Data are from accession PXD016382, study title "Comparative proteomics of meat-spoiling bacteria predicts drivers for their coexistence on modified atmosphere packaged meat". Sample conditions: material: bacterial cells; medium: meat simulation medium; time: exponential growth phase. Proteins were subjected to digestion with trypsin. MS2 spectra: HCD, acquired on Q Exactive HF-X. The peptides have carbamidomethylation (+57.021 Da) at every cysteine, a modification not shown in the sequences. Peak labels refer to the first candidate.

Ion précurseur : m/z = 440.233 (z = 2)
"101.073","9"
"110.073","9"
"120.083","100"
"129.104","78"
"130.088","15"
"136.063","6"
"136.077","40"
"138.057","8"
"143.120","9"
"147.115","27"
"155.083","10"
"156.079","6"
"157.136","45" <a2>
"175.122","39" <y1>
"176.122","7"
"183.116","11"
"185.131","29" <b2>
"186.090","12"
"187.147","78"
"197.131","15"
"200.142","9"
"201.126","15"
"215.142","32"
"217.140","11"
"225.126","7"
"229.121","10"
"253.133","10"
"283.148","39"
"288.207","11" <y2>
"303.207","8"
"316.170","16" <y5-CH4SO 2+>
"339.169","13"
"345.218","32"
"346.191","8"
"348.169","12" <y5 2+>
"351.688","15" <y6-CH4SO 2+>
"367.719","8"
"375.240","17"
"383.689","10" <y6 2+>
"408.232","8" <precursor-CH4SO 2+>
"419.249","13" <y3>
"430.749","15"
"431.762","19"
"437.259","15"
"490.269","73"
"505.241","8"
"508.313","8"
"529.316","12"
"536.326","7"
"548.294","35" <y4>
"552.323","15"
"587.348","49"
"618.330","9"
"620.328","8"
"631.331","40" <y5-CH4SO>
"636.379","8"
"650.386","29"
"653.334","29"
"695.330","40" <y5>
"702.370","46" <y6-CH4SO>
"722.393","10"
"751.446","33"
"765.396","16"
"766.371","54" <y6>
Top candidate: IAM[Oxidation]EMLR
Est. probability: 99%
Modified residues: oxidation on M3 | Elemental formula: C36H66N10O11S2 | Theoretical neutral mass: 878.4354 Da | Explained intensity: 29% | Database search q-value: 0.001 | Protein: DNA gyrase subunit A (gyrA, A0AAW9K1X2) | Observed mass: 878.451 Da | Residues the ladder does not order: none